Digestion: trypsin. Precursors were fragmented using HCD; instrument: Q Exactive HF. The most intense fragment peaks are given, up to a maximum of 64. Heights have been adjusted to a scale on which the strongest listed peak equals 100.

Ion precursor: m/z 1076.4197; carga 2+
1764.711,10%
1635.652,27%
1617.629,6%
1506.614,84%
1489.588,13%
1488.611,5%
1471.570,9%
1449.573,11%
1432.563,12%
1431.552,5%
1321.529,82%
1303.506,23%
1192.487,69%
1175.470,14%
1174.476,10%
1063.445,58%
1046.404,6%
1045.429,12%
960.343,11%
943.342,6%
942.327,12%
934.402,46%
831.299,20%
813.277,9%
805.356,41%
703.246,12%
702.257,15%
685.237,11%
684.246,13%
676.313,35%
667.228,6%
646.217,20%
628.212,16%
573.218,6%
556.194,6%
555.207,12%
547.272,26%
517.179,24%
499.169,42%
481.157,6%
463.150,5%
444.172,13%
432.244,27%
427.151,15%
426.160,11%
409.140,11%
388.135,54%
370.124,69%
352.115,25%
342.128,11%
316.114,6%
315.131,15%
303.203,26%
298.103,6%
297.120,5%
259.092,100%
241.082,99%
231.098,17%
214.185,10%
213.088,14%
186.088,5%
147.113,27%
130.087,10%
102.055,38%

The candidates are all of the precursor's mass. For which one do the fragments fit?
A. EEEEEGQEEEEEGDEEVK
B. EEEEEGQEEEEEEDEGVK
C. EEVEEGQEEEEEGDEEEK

EEEEEGQEEEEEEDEGVK (B). Matched b and y ions by option: 18 for A, 21 for B and 2 for C.

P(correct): 0.99
Fragment ions:
| m/z | ion |
|---|---|
| 147.113 | y1 |
| 303.203 | y3 |
| 432.244 | y4 |
| 547.272 | y5 |
| 676.313 | y6 |
| 805.356 | y7 |
| 934.402 | y8 |
| 1063.445 | y9 |
| 1192.487 | y10 |
| 1321.529 | y11 |
| 1449.573 | y12 |
| 1506.614 | y13 |
| 1635.652 | y14 |
| 1764.711 | y15 |
| 259.092 | b2 |
| 388.135 | b3 |
| 517.179 | b4 |
| 646.217 | b5 |
| 703.246 | b6 |
| 831.299 | b7 |
| 960.343 | b8 |
| 130.087 | y1-NH3 |
| 1045.429 | y9-H2O |
| 1174.476 | y10-H2O |
| 1175.470 | y10-NH3 |
| 1303.506 | y11-H2O |
| 1432.563 | y12-NH3 |
| 1488.611 | y13-H2O |
| 1489.588 | y13-NH3 |
| 1617.629 | y14-H2O |
| 241.082 | b2-H2O |
| 370.124 | b3-H2O |
| 499.169 | b4-H2O |
| 628.212 | b5-H2O |
| 685.237 | b6-H2O |
| 942.327 | b8-H2O |
| 102.055 | a1 |
| 231.098 | a2 |
| 186.088 | internal GQ |
| 297.120 | internal EGQ-H2O |
| 298.103 | internal EEG-H2O |
| 315.131 | internal EGQ |
| 316.114 | internal EEG |
| 444.172 | internal EEGQ |